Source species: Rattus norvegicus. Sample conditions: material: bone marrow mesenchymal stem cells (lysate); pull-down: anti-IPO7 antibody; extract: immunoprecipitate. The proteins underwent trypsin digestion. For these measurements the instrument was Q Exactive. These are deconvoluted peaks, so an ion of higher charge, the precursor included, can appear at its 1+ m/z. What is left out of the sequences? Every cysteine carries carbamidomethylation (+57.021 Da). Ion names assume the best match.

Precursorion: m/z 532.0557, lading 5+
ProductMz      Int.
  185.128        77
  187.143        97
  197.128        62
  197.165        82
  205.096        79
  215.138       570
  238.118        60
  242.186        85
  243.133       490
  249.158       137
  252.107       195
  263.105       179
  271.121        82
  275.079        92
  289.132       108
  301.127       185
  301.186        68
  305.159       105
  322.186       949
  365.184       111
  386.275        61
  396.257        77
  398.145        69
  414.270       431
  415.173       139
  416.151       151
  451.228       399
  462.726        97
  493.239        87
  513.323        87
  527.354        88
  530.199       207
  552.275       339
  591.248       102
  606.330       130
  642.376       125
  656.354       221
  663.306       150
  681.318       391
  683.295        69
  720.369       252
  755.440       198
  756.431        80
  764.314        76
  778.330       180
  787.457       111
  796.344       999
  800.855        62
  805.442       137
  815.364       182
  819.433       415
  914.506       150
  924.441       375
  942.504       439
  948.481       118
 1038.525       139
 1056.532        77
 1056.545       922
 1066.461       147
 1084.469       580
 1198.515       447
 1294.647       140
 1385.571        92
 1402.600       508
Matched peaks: y2 at 322.186; y3 at 451.228; y4 at 552.275; y5 at 681.318; y6 at 796.344; y7 at 924.441; y7^2+ at 462.726; y8 at 1084.469; y9 at 1198.515; y11 at 1402.600; y13^2+ at 800.855; b2 at 242.186; b4 at 414.270; b5 at 527.354; b6 at 642.376; b7 at 805.442; b8 at 942.504; b9 at 1056.545; y2-NH3 at 305.159; y5-H2O at 663.306; y6-H2O at 778.330; y8-H2O at 1066.461; y9-NH3^2+ at 591.248; y11-NH3 at 1385.571; b4-H2O at 396.257; b9-H2O at 1038.525; b12-NH3 at 1294.647; a4 at 386.275; a8 at 914.506; int. AL at 185.128; int. LT-CO at 187.143; int. LT-H2O at 197.128; int. GF at 205.096; int. LT at 215.138; int. HN at 252.107; int. NC at 275.079; int. CK at 289.132; int. YH at 301.127; int. YHN at 415.173; int. DYHN at 530.199
Match: KLTALDYHNPTGFNCKDETEFR [99%]
PTMs: only the fixed ones
Formula: C116H174N32O38S
Backbone bonds with an ion: 16 of 21
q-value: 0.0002
Precursor neutral mass: 2655.242 Da
Order taken from the database: K1-L2, T3-A4, P10-T11, G12-F13, F21-R22